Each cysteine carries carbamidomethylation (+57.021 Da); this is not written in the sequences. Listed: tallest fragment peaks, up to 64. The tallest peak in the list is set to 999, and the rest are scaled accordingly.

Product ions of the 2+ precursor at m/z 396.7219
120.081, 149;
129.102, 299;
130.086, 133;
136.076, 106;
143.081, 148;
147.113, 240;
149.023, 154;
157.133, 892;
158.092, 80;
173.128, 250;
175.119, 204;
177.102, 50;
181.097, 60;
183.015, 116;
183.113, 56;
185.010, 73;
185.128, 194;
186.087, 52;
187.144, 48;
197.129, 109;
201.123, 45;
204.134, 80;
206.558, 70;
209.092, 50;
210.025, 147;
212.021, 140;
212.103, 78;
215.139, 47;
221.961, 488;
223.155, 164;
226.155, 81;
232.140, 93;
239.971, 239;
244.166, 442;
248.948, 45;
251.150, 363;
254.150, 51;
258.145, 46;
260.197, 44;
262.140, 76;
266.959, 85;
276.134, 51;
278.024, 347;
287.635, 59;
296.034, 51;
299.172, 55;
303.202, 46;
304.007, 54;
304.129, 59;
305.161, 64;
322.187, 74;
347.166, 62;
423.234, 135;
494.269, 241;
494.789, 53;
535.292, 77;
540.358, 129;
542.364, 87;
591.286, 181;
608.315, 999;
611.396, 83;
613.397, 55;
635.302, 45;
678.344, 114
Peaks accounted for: 175.119 is y1 +R | 322.187 is y2 +F | 423.234 is y3 +T | 494.269 is y4 +A | 608.315 is y5 +N | 185.128 is b2 +AL | 299.172 is b3 +N | 158.092 is y1-NH3 | 305.161 is y2-NH3 | 591.286 is y5-NH3 | 157.133 is a2 | 120.081 is immonium F
Proposed sequence: ALNATFR (99%)
PTMs: none; Formula: C35H57N11O10; Error: +0.3 ppm; Share of listed intensity explained: 35%; Backbone bonds with an ion: 5 of 6; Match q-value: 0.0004; Organism: Homo sapiens

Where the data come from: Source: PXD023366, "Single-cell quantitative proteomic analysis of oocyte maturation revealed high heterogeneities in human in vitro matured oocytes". Material from Homo sapiens was analysed. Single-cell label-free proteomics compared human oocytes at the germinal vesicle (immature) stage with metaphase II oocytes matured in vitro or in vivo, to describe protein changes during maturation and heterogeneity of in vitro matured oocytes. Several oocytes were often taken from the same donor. Sample conditions: material: oocyte (single cell); time: metaphase II; treatment: in vitro maturation. Digestion protease: trypsin. Fragmentation: HCD; instrument: Q Exactive HF.